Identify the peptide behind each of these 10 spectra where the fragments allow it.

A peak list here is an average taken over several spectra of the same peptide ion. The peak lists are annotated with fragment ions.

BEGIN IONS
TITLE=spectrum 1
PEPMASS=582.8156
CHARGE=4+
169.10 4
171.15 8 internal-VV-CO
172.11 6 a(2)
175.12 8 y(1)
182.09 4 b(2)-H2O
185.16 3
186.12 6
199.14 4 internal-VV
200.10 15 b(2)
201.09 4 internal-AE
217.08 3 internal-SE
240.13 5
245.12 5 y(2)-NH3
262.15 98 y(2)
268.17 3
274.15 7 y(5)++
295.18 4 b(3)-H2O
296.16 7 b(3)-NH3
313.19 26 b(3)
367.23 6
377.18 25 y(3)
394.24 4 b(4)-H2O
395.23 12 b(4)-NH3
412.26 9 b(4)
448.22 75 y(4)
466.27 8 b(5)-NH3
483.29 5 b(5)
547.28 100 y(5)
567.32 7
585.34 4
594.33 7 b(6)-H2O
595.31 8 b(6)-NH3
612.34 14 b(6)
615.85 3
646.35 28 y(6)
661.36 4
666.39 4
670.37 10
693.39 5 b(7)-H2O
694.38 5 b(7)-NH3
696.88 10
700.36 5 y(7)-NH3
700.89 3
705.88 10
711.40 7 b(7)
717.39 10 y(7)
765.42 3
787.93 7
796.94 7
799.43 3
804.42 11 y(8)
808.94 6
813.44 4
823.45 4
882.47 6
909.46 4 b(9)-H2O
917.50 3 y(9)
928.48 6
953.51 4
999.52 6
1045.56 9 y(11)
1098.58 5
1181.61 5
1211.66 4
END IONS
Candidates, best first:
1. QAIVAEVSEVAK[+58.0055]GALSAVVADSR	high
Mods: carboxymethylation on K12
Formula: C99H170N28O36
Monoisotopic mass: 2327.2333 Da

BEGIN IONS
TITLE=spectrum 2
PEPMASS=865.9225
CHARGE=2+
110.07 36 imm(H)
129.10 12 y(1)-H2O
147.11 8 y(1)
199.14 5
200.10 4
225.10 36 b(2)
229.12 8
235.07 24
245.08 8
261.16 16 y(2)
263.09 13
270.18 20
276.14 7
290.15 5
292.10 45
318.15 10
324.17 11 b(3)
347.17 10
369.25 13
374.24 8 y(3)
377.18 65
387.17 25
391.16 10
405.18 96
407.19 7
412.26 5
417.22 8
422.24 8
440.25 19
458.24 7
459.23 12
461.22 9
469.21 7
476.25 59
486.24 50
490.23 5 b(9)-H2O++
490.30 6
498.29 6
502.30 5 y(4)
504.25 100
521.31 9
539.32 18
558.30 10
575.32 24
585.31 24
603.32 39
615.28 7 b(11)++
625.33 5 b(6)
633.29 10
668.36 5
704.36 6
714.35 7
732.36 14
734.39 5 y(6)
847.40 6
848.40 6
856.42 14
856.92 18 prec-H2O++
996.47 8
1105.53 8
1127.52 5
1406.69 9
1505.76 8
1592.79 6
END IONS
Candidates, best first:
1. HSVSTLNQ[+0.9840]EMTQLNK	medium
2. HSVSTLN[+0.9840]QEMTQLNK	very low
3. HSVSTLNQEMTQ[+0.9840]LNK	very low
The fragments leave the site open.

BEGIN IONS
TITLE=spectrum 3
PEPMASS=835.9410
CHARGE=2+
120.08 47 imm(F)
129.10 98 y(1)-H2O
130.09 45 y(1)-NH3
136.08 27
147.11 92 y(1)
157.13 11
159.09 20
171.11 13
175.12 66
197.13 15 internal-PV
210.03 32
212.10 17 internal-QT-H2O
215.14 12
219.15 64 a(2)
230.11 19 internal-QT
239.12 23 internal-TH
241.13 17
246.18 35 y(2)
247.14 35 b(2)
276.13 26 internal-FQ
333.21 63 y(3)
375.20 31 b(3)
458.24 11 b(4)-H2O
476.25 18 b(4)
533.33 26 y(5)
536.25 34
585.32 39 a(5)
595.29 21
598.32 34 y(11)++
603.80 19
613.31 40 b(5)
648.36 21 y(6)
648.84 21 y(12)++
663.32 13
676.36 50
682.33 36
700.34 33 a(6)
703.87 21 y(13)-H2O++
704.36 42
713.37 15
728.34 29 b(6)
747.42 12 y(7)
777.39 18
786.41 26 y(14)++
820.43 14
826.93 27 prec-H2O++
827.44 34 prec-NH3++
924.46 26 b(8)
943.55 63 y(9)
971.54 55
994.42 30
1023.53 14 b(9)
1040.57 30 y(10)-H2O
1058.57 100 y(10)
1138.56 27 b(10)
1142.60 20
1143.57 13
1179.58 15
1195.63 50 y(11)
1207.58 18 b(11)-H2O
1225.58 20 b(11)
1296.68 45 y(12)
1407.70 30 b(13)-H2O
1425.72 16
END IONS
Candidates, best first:
1. VFQTHS[+27.9949]PVVDSISVK	high
Mods: formylation on S6
Formula: C75H119N19O24
Monoisotopic mass: 1669.8675 Da

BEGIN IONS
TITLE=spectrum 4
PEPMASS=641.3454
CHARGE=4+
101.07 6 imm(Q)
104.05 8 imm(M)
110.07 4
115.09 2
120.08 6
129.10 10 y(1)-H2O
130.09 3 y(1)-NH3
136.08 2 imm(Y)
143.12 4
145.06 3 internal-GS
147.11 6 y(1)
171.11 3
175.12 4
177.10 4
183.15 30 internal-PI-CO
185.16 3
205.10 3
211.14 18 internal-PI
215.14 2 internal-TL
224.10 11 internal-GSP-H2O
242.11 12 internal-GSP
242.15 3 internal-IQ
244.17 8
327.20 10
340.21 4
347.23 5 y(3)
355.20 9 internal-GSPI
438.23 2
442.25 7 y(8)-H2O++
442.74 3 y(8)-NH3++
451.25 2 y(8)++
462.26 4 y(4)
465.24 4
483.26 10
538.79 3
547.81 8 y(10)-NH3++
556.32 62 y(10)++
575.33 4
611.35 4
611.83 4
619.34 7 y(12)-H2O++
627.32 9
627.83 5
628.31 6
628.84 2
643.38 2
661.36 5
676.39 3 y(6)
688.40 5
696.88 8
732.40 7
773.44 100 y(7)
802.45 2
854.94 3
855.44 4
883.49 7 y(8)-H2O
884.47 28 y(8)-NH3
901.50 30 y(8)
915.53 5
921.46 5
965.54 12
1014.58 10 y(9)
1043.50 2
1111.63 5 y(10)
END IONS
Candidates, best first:
1. M[+15.9949]YAADSRLIAAKGSPIQPTLDSLK	fairly high
Mods: oxidation on M1
Formula: C112H188N30O36S
Monoisotopic mass: 2561.3523 Da

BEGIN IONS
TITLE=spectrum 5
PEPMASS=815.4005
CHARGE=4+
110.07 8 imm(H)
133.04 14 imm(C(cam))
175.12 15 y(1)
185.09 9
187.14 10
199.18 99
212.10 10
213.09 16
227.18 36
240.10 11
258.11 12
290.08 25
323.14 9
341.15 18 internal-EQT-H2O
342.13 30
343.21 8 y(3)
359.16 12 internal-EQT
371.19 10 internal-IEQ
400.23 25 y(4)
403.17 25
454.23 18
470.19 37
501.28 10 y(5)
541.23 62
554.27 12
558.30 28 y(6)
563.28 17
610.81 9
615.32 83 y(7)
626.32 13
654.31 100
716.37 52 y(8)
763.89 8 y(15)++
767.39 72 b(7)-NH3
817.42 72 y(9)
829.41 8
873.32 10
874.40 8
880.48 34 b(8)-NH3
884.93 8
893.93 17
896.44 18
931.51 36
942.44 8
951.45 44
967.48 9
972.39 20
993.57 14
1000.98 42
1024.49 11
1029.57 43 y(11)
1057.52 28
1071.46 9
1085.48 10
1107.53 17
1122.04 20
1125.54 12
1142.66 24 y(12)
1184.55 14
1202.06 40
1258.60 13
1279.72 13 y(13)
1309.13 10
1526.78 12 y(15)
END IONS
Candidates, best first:
1. QAIIEQTLCELVDEM[+15.9949]SC[+57.0215]HLVLTTGGTGPAR	fairly high
Mods: oxidation on M15 and carbamidomethylation on C17
Formula: C136H228N38O48S3
Monoisotopic mass: 3257.5730 Da

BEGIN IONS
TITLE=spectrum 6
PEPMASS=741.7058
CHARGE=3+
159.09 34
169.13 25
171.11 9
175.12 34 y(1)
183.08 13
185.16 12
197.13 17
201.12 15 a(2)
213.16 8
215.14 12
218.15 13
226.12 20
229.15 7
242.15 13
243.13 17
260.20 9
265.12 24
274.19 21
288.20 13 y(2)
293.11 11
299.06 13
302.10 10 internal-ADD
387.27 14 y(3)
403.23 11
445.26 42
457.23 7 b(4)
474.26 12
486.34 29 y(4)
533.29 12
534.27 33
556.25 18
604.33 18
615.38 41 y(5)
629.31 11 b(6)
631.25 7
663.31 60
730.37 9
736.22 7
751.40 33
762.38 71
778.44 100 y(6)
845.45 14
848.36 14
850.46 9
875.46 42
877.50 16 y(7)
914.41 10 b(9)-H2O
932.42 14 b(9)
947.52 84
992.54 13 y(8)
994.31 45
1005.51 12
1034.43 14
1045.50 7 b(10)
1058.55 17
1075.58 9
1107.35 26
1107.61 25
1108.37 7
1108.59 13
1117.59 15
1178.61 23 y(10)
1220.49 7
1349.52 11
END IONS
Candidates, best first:
1. LDLDTASSQ[+0.9840]LADDVYEVVLR	high
Mods: deamidation on Q9
Formula: C96H155N23O37
Monoisotopic mass: 2222.0954 Da

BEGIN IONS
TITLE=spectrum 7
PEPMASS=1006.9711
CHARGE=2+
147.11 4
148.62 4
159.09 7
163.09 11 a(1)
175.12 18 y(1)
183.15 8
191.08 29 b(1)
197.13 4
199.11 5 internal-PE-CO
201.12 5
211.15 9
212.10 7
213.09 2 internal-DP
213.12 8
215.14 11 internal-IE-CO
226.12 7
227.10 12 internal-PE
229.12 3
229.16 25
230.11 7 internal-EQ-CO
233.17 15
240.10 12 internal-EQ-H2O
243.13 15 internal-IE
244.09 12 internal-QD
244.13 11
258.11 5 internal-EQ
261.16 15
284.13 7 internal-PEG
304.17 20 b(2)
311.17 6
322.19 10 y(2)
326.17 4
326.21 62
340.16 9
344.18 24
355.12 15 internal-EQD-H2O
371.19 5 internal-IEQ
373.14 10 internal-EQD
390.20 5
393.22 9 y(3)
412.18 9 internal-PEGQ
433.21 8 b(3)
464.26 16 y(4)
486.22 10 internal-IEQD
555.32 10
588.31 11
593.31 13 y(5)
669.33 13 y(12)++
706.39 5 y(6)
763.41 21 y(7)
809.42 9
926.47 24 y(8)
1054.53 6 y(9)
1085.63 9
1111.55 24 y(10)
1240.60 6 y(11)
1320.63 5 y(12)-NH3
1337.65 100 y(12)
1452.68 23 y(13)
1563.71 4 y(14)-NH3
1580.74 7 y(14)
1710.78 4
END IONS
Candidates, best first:
1. [+43.0058]-FIEQDPEGQYGLEAAFR	high
Mods: carbamylation on the N-terminus
Formula: C90H129N23O30
Monoisotopic mass: 2011.9276 Da

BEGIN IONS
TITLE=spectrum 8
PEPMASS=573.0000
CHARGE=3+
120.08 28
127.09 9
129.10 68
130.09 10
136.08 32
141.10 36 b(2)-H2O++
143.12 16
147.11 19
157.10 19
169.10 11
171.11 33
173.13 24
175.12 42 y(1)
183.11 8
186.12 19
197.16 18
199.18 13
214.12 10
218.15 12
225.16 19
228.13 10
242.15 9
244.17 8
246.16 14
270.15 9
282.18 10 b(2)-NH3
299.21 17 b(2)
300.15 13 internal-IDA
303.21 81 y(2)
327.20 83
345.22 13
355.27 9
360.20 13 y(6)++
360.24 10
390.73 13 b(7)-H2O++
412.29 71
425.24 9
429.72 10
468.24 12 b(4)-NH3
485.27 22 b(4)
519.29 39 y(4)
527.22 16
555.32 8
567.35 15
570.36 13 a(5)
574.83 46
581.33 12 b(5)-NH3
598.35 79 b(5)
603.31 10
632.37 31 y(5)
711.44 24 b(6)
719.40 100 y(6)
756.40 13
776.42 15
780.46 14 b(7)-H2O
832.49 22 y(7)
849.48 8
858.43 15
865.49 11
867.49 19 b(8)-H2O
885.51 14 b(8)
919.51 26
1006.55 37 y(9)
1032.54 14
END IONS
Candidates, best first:
1. K[+57.0215]IDAIISSLSITDKR	medium
2. [+57.0215]-KIDAIISSLSITDKR	very low
3. KID[+57.0215]AIISSLSITDKR	very low
The fragments leave the site open.

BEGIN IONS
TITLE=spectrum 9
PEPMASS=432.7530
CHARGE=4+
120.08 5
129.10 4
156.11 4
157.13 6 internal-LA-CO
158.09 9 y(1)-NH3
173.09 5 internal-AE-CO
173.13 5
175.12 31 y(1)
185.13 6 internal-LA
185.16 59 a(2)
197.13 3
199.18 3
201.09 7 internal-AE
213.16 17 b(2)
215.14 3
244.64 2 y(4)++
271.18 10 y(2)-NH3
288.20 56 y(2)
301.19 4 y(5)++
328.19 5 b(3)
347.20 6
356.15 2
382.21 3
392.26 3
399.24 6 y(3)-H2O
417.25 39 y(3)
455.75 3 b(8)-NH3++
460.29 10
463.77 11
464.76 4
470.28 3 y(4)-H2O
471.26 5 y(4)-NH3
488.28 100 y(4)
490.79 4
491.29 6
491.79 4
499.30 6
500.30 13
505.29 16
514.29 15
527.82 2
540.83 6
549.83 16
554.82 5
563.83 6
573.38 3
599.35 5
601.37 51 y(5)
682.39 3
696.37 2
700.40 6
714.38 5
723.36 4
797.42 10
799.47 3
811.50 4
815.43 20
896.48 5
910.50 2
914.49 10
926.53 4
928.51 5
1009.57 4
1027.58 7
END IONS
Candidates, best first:
1. VIDK[+58.0055]KGIDTVLAELR	high
Mods: carboxymethylation on K4
Formula: C76H134N20O25
Monoisotopic mass: 1726.9829 Da

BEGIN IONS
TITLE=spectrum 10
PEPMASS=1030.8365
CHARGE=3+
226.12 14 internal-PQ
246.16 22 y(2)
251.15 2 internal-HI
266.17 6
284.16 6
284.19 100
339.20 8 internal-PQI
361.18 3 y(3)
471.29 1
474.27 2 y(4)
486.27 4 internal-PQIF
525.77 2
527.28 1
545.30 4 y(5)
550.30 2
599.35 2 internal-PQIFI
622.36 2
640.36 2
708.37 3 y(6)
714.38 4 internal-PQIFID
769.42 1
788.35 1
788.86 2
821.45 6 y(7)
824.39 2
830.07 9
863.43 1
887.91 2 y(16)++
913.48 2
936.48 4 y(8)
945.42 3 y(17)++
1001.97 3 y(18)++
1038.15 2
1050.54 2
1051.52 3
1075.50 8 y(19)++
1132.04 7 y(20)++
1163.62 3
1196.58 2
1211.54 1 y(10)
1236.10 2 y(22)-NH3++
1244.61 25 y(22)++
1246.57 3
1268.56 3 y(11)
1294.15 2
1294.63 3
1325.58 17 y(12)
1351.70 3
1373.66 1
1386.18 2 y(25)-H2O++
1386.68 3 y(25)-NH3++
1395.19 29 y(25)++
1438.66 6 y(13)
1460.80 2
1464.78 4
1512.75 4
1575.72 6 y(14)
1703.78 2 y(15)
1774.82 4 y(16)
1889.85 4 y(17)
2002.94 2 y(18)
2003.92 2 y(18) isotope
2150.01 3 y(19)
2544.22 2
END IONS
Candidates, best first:
1. SGR[+0.9840]TTVPQIFIDAQHIGGC[+57.0215]DDLYALDAR	high
Mods: citrullination on R3 and carbamidomethylation on C19
Formula: C133H208N38O45S
Monoisotopic mass: 3089.4876 Da

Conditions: The sample was sourced from Escherichia coli. How were the ions fragmented? By HCD.